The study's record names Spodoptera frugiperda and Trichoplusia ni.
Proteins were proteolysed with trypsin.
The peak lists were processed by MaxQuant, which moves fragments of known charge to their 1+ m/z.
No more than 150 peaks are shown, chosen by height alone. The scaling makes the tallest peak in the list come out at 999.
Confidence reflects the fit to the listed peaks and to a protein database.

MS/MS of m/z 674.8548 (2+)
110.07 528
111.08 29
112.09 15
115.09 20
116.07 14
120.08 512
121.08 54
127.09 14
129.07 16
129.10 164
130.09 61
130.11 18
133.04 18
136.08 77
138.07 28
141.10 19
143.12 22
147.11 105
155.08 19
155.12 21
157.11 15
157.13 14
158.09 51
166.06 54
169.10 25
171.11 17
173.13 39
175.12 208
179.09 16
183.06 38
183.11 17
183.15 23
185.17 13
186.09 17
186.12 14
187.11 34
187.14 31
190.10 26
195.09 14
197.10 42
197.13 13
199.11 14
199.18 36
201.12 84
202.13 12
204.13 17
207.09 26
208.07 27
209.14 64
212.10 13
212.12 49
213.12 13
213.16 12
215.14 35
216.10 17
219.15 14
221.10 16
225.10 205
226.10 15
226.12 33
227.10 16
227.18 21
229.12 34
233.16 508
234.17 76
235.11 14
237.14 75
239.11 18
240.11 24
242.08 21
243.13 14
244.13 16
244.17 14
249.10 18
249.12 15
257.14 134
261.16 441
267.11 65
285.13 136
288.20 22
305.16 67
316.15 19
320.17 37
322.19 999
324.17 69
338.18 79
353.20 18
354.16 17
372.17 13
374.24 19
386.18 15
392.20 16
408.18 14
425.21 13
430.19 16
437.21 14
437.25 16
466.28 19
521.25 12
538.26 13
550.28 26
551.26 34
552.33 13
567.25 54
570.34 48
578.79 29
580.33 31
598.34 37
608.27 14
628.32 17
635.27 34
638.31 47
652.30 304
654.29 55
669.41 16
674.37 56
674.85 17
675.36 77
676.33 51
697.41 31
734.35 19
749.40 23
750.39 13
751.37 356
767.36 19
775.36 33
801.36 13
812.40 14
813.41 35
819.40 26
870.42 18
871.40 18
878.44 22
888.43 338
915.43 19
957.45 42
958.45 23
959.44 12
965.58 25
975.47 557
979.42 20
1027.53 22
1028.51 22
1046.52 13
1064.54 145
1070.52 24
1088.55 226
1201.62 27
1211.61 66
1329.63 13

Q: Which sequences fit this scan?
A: FLISHVTNDFR
Estimated confidence: 0.99
Other candidates: none

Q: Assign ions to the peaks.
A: 110.07 (immonium H), 111.08 (immonium H 13C), 112.09 (immonium R-17), 120.08 (immonium F), 121.08 (immonium F 13C), 157.11 (y1-18), 158.09 (y1-17), 173.13 (int IS-28), 175.12 (y1), 183.11 (int IS-18), 197.10 (int SH-28), 199.18 (int LI-28), 201.12 (int IS), 202.13 (int IS 13C), 207.09 (int SH-18), 209.14 (int HV-28), 216.10 (int TN), 225.10 (int SH), 226.10 (int SH 13C), 227.18 (int LI), 233.16 (a2), 234.17 (a2 13C), 237.14 (int HV), 261.16 (b2), 305.16 (y2-17), 320.17 (int ISH-18), 322.19 (y2), 324.17 (int SHV), 338.18 (int ISH), 374.24 (b3), 425.21 (int SHVT), 430.19 (int VTND), 437.25 (int ISHV), 551.26 (y4), 570.34 (a5), 578.79 (b10-18^2), 580.33 (b5-18), 598.34 (b5), 652.30 (y5), 669.41 (a6), 697.41 (b6), 734.35 (y6-17), 751.37 (y6), 870.42 (y7-18), 871.40 (y7-17), 888.43 (y7), 957.45 (y8-18), 958.45 (y8-18 13C), 975.47 (y8), 1027.53 (b9), 1088.55 (y9)

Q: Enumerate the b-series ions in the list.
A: b2, b3, b5, b6 and b9.

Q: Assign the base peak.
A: The identity of the m/z 322.19 peak is y2: the last 2 residues (FR), charge 1+.

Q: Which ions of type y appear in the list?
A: y1, y2, y4, y5, y6, y7, y8 and y9.